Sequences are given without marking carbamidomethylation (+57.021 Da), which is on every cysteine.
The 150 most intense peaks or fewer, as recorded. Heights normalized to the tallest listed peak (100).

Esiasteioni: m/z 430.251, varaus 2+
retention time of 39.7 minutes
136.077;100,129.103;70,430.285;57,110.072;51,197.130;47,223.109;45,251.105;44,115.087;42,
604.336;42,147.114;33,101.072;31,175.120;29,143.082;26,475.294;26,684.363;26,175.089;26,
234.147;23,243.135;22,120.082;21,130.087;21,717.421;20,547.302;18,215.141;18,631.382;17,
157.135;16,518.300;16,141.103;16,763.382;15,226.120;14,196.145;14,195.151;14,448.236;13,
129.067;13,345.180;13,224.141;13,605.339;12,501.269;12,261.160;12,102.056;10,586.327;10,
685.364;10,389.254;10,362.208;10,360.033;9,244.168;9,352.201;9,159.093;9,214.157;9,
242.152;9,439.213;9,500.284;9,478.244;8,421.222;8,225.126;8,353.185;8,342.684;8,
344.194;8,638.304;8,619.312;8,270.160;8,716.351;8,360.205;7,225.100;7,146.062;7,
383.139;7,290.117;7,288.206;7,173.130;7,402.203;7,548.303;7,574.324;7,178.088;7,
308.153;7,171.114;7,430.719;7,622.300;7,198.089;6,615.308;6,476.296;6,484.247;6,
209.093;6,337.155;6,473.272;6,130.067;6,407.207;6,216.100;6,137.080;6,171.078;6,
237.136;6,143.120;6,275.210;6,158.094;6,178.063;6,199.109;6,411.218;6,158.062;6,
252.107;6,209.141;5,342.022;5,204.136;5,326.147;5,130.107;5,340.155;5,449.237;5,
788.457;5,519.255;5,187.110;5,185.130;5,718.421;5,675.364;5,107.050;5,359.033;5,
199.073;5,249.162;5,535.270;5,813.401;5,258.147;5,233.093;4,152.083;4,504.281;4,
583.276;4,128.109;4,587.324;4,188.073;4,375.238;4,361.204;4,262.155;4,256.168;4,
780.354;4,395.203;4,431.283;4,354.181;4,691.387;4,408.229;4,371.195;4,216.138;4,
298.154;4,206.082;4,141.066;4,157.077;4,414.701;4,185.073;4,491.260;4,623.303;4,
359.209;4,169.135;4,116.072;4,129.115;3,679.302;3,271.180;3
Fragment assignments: imm. Q (101.072), imm. E (102.056), a2 (115.087), y1-H2O (129.103), y1-NH3 (130.087), b2 (143.082), y1 (147.114), y2-H2O (216.138), y2 (234.147), b3 (256.168), y3-H2O (344.194), y3-NH3 (345.180), y6++ (359.209), y3 (362.208), y4 (475.294), y4 isotope (476.296), y5-H2O (586.327), y5 (604.336), y5 isotope (605.339), y6 (717.421), y6 isotope (718.421), y7 (788.457)
What it could be:
  AAIEIQSK - 0.99
Calculated monoisotopic mass: 858.4811 Da; Bonds covered: 7 of 7; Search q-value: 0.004; Residues whose order the peaks leave open: none

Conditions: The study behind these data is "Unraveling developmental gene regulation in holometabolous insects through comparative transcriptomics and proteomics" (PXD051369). The sample was obtained from Bombyx mori. Recorded for this sample: material: whole animal; time: egg, freshly laid (white); stage: egg. Digestion: trypsin. Fragmentation: HCD; instrument: Orbitrap Exploris 480.